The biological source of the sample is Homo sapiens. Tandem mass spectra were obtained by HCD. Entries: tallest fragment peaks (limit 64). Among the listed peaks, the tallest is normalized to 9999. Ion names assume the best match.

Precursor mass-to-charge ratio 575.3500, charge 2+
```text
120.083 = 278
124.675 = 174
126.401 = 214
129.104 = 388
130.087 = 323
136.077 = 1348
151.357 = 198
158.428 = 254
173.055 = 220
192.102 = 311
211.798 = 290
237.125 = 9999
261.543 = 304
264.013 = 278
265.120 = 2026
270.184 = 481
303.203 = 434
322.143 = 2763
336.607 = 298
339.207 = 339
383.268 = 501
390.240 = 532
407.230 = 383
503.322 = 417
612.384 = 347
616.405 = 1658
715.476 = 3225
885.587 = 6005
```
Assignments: 303.203 is y3 +GVK | 390.240 is y4 +S | 503.322 is y5 +L | 616.405 is y6 +L | 715.476 is y7 +V | 885.587 is y9 +GI | 265.120 is b2 +TY | 322.143 is b3 +G | 129.104 is y1-H2O | 130.087 is y1-NH3 | 237.125 is a2 | 270.184 is internal-GIV | 383.268 is internal-GIVL | 136.077 is immonium Y
Sequences that fit:
* TYGIVLLSGVK (confidence 0.99)
PTMs: none; Formula: C54H92N12O15; Calculated monoisotopic mass: 1148.6805 Da; Error: +4.3 ppm; Intensity explained: 89%; Bond coverage: 7 of 10; Protein: Tumor necrosis factor ligand superfamily member 6 (FASLG, P48023); Protein's organism: Homo sapiens; Precursor neutral mass: 1148.685 Da; Order taken from the database: T1-Y2, G9-K11